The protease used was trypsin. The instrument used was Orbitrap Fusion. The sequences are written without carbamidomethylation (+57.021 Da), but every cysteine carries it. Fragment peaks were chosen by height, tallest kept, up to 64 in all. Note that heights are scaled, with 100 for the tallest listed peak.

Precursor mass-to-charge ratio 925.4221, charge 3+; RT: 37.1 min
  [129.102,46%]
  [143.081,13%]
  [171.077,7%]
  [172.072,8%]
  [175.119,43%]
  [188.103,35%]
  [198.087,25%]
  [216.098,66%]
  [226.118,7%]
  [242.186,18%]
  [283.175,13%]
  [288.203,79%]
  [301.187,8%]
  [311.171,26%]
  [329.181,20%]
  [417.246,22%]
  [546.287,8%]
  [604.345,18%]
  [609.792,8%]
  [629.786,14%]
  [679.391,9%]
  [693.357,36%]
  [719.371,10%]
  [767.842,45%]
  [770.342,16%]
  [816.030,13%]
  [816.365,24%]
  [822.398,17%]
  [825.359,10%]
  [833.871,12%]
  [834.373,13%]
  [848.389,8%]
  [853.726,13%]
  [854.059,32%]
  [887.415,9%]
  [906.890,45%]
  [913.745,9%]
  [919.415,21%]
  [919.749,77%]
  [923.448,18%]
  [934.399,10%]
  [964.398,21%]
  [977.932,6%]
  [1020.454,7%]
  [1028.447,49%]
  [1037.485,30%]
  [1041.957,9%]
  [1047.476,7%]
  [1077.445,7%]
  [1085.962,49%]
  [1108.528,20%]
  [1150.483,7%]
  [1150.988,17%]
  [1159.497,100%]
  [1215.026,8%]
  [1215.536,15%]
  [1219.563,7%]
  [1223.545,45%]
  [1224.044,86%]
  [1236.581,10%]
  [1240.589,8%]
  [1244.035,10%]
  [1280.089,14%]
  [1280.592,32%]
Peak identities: 175.119 = y1+, 288.203 = y2+, 417.246 = y3+, 546.287 = y4+, 693.357 = y5+, 822.398 = y6+, 923.448 = y7+, 1037.485 = y8+, 1108.528 = y9+, 1236.581 = y10+, 767.842 = y12++, 825.359 = y13++, 906.890 = y14++, 964.398 = y15++, 1028.447 = y16++, 1085.962 = y17++, 1159.497 = y18++, 1223.545 = y19++, 816.030 = y19+++, 1280.089 = y20++, 853.726 = y20+++, 887.415 = y21+++, 216.098 = b2+, 329.181 = b3+, 604.345 = b5+, 719.371 = b6+, 1240.589 = b10+, 833.871 = b13++, 1244.035 = b20++, 1020.454 = y8-NH3+, 1219.563 = y10-NH3+, 609.792 = y10-H2O++, 1077.445 = y17-NH3++, 1150.483 = y18-H2O++, 1150.988 = y18-NH3++, 1215.026 = y19-NH3++, 198.087 = b2-H2O+, 311.171 = b3-H2O+, 188.103 = a2+, 301.187 = a3+, 919.415 = parent-H2O+++, 919.749 = parent-NH3+++, 242.186 = int. LK, 816.365 = y19+++ isotope, 834.373 = b13++ isotope, 854.059 = y20+++ isotope, 1215.536 = y19-NH3++ isotope, 1224.044 = y19++ isotope, 1280.592 = y20++ isotope
Top hit: NTLKFDKDYDFEQANTEFEELR with a sodium ion in place of a proton (+21.982 Da); the site is not settled
Reliability: good, 90%
Precursor neutral mass: 2773.244 Da